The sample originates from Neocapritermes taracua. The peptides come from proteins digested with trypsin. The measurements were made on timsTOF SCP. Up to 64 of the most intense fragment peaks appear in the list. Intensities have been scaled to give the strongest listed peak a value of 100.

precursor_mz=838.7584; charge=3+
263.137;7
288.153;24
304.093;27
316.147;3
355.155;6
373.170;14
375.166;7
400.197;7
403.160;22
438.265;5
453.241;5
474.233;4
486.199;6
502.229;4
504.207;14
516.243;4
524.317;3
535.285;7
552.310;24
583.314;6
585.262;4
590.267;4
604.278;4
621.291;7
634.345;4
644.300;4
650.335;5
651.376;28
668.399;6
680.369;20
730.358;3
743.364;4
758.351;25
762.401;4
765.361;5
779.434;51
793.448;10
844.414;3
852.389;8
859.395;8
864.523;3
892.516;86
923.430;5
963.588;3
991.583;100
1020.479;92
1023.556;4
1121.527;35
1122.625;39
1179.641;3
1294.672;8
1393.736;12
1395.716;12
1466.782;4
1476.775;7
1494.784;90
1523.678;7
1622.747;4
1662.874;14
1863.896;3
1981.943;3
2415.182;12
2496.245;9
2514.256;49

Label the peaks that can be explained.
991.58 b10, 1020.48 y9, 1494.78 b15, 892.52 b9, 779.43 b8, 2514.26 parent, 1122.63 b11, 1121.53 y10, 651.38 b7, 304.09 internal MGD, 552.31 b6, 403.16 internal VMGD, 1662.87 b17, 373.17 internal GDVT, 1393.74 b14, 2415.18 y23, 1294.67 b13, 852.39 y7, 263.14 y2, 1476.78 b15-H2O, 621.29 internal PASDLH, 535.29 b6-NH3, 1523.68 y14, 400.20 y3, 650.34 y5, 453.24 internal PLGAN, 438.27 b5, 923.43 y8, 765.36 y6, 1466.78 a15, 634.35 b7-NH3, 762.40 b8-NH3, 1622.75 y15, 524.32 a6, 864.52 a9, 316.15 internal DVT, 1863.90 y17, 963.59 a10, 1179.64 b12

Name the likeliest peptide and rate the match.
VPLGANVQIVMGDVTPASDLHHPF
Match confidence: very high
Could also be: none

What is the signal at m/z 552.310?
m/z 552.310 is identified as b6, representing the first 6 residues (VPLGAN), charge 1+.